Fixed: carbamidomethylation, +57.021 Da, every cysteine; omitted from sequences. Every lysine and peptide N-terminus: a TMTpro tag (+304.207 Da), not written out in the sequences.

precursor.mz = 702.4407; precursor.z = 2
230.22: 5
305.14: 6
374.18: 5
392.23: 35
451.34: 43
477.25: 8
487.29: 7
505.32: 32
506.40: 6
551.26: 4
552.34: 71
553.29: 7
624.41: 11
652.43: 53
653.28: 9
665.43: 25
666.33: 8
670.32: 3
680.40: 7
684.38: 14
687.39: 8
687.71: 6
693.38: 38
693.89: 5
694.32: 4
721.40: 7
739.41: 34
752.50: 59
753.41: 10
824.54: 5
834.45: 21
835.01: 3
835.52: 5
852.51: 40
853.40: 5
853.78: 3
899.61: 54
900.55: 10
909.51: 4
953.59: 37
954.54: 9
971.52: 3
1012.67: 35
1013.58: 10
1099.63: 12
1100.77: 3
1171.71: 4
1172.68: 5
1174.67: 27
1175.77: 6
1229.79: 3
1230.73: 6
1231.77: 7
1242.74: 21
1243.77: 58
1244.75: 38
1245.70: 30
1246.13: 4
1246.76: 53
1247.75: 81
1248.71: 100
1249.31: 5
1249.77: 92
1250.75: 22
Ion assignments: 451.34 is y1 +K, 552.34 is y2 +T, 665.43 is y3 +I, 752.50 is y4 +S, 899.61 is y5 +F, 1012.67 is y6 +L, 392.23 is b1 +S, 505.32 is b2 +L, 652.43 is b3 +F, 739.41 is b4 +S, 852.51 is b5 +I, 953.59 is b6 +T, 487.29 is b2-H2O, 721.40 is b4-H2O, 834.45 is b5-H2O, 477.25 is a2, 624.41 is a3, 824.54 is a5, 693.38 is parent-H2O 2+, 506.40 is b2 M+1, 553.29 is y2 M+1, 653.28 is b3 M+1, 666.33 is y3 M+1, 753.41 is y4 M+1, 853.40 is b5 M+1, 900.55 is y5 M+1, 954.54 is b6 M+1, 1013.58 is y6 M+1
Putative peptide: SLFSITK - 99%
Mods: only the fixed ones | Formula: C53[13C]14H112N10[15N]4O17 | Calculated monoisotopic mass: 1402.8681 Da | Precursor mass error: -0.9 ppm | Matched intensity: 51% | Cleavages seen: 6 of 6 | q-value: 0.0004 | Neutral mass: 1402.867 Da | Order not shown by the fragments: none

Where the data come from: This sample is of Homo sapiens origin. The sample: strain: Ramos; material: cells; extract: streptavidin enrichment of probe-labelled proteins (protein-directed ABPP); method: TMT multiplex, MS3, Orbitrap; multiplexed conditions: DMSO or competitors FWG-1A, FWG-1B, FWG-2A, FWG-2B (50 µM, 3 h) followed by alkyne probes FWG-3A, FWG-3B, FWG-4A, FWG-4B (10 µM, 1 h); fraction: 01. The protease here was trypsin. Ion dissociation was performed by CID. The fragment scans are low resolution (about ±0.5 m/z).